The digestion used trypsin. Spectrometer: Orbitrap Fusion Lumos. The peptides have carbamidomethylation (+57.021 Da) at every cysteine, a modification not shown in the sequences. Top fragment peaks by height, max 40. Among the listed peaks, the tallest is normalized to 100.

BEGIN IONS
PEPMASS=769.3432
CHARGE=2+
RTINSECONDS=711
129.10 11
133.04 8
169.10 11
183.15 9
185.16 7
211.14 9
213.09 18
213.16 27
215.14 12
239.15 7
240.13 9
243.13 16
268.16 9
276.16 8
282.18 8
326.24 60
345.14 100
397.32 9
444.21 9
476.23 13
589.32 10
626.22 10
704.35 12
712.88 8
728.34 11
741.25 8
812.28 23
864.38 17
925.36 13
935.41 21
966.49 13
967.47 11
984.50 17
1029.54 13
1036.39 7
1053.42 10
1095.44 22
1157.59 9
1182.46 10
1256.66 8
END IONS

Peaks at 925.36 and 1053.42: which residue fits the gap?
The residue matching the gap of 128.06 is glutamine (Q), residue mass 128.06.

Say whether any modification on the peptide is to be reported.
No, nothing to report.

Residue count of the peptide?
Residues: 12.

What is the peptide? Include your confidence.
{"ELLEQIADCCMR": 0.99}

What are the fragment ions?
* 133.04 = Imm-C(cam)
* 215.14 = a2+
* 243.13 = b2+
* 626.22 = y4+
* 741.25 = y5+
* 812.28 = y6+
* 925.36 = y7+
* 1036.39 = y8-NH3+
* 1053.42 = y8+
* 1182.46 = y9+
Likely interfering peptide: QKPISIDSDLLCACDLAEEK [z=3] - y2+ 276.16, y4+ 476.23, y5+ 589.32, y7+ 864.38, y8+ 935.41, b9+ 984.50, y9+ 1095.44